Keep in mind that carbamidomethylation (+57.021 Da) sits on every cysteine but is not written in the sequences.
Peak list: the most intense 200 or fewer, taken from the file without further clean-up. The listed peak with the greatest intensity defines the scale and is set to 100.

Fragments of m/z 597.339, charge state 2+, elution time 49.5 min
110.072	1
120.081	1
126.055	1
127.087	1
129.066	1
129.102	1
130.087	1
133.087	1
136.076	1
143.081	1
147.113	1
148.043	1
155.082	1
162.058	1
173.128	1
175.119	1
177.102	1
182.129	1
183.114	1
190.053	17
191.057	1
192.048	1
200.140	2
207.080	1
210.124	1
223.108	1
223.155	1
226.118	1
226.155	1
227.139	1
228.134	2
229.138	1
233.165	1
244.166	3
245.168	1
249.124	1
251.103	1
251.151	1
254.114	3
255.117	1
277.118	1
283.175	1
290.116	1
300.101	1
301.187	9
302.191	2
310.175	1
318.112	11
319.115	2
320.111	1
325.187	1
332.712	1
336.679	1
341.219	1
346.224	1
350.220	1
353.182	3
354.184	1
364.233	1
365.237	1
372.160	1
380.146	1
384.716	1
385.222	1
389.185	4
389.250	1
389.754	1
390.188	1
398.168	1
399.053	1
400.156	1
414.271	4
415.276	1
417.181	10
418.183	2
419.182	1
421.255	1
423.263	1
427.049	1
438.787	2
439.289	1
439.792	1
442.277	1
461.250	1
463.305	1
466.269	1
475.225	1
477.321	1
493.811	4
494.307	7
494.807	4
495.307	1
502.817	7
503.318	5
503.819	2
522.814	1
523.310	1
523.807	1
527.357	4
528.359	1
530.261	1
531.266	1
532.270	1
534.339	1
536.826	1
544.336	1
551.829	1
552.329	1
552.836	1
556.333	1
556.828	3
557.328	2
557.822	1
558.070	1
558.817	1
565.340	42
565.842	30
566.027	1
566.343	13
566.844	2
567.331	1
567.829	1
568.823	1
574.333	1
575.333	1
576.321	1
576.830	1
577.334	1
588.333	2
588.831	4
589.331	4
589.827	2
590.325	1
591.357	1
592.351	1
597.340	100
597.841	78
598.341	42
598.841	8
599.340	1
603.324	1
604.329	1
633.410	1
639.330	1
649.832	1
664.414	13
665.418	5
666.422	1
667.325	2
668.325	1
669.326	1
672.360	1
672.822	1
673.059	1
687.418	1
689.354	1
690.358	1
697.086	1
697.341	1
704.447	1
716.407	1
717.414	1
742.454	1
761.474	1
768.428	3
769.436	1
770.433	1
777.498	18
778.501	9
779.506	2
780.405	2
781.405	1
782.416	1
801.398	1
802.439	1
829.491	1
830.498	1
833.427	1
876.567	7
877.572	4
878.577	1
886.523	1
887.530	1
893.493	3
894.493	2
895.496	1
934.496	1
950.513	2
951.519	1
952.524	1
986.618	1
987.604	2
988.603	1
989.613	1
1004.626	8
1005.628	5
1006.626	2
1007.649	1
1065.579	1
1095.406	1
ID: (+42.01)-M(+15.99)QVLHLLGPK
Confidence: very strong, 99%
Modifications: acetylation on the N-terminus and oxidation on M1 | Matched intensity: 92% | From protein: Glutamine--tRNA ligase (QARS1, P47897) | Protein positions: 171-180 | Taxon: Homo sapiens
Fragment ions: 110.07 (Imm-H), 127.09 (int GP-CO), 129.10 (y1-H2O), 130.09 (y1-NH3), 147.11 (y1), 155.08 (int GP), 162.06 (a1), 190.05 (b1), 191.06 (b1 M+1), 200.14 (int QV-CO), 223.16 (int LH-CO), 226.16 (y2-H2O), 227.14 (y2-NH3), 228.13 (int QV), 229.14 (int QV M+1), 244.17 (y2), 245.17 (y2 M+1), 251.15 (int LH), 254.11 (b2-CH4SO), 255.12 (b2-CH4SO M+1), 283.18 (y3-H2O), 290.12 (a2), 300.10 (b2-H2O), 301.19 (y3), 302.19 (y3 M+1), 318.11 (b2), 319.12 (b2 M+1), 332.71 (y6++), 341.22 (int QVL), 350.22 (int VLH), 353.18 (b3-CH4SO), 354.18 (b3-CH4SO M+1), 364.23 (int LHL), 365.24 (int LHL M+1), 389.19 (a3), 389.25 (y7++), 389.75 (y7++ M+1), 390.19 (a3 M+1), 400.16 (b3-NH3), 414.27 (y4), 415.28 (y4 M+1), 417.18 (b3), 418.18 (b3 M+1), 421.26 (int HLLG), 438.79 (y8++), 439.29 (y8++ M+1), 439.79 (y8++ M+2), 463.31 (int VLHL), 466.27 (b4-CH4SO), 477.32 (int LHLL), 494.31 (y9-NH3++), 494.81 (y9-NH3++ M+1), 495.31 (y9-NH3++ M+2), 502.82 (y9++), 503.32 (y9++ M+1), 503.82 (y9++ M+2), 527.36 (y5), 528.36 (y5 M+1), 530.26 (b4), 531.27 (b4 M+1), 565.34 (p-CH4SO++), 565.84 (p-CH4SO++ M+1), 566.34 (p-CH4SO++ M+2), 566.84 (p-CH4SO++ M+3), 588.33 (p-H2O++), 588.83 (p-NH3++), 589.33 (p-NH3++ M+1), 589.83 (p-NH3++ M+2), 590.33 (p-NH3++ M+3), 597.34 (p++), 597.84 (p++ M+1), 598.34 (p++ M+2), 598.84 (p++ M+3), 603.32 (b5-CH4SO), 604.33 (b5-CH4SO M+1), 639.33 (a5), 664.41 (y6), 665.42 (y6 M+1), 666.42 (y6 M+2), 667.33 (b5), 668.33 (b5 M+1), 669.33 (b5 M+2), 716.41 (b6-CH4SO), 717.41 (b6-CH4SO M+1), 777.50 (y7), 778.50 (y7 M+1), 779.51 (y7 M+2), 780.41 (b6), 781.41 (b6 M+1), 829.49 (b7-CH4SO), 830.50 (b7-CH4SO M+1), 876.57 (y8), 877.57 (y8 M+1), 878.58 (y8 M+2), 893.49 (b7), 894.49 (b7 M+1), 895.50 (b7 M+2), 950.51 (b8), 951.52 (b8 M+1), 952.52 (b8 M+2), 987.60 (y9-NH3), 988.60 (y9-NH3 M+1), 989.61 (y9-NH3 M+2), 1004.63 (y9), 1005.63 (y9 M+1), 1006.63 (y9 M+2)

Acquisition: Sample from Homo sapiens. Fragment ions were generated by HCD.